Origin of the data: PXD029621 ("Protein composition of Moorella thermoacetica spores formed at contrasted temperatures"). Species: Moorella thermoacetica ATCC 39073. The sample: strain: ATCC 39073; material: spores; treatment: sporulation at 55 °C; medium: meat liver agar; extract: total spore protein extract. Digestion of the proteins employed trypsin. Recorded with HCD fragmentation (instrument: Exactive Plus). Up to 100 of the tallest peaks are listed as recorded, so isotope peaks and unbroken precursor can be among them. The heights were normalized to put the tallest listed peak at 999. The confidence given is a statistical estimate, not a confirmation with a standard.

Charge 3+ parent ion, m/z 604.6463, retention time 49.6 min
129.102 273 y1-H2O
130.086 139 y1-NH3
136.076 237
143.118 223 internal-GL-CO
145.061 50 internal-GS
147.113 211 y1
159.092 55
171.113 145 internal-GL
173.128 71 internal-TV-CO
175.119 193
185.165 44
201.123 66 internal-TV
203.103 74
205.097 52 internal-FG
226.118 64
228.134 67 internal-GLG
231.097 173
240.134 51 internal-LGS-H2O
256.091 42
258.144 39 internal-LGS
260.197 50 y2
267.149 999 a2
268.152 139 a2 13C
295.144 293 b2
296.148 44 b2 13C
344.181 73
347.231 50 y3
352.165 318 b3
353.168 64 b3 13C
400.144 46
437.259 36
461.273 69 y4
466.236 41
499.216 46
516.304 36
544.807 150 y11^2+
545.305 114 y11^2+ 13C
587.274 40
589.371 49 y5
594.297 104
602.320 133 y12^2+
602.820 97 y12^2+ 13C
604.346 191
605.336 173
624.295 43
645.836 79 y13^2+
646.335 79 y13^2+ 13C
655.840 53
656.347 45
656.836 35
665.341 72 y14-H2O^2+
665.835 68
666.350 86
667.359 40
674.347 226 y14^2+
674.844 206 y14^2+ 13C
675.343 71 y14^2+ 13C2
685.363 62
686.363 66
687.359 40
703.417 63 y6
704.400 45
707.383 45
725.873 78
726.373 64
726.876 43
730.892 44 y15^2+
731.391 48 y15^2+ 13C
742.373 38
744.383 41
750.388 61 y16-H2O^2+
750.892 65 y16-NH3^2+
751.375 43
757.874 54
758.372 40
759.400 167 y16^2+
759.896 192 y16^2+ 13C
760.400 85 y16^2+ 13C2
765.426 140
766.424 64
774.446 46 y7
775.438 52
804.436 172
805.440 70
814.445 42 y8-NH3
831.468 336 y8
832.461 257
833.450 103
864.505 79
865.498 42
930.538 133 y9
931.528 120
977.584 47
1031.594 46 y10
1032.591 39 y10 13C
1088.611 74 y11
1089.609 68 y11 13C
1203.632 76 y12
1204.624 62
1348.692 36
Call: FFGLGSDGTVGANKNSIK (confident, 99%)
Formula: C80H126N22O26
Monoisotopic mass: 1810.9214 Da
Precursor mass error: -2.4 ppm
Bond coverage: 16 of 17
Residues whose order the peaks leave open: none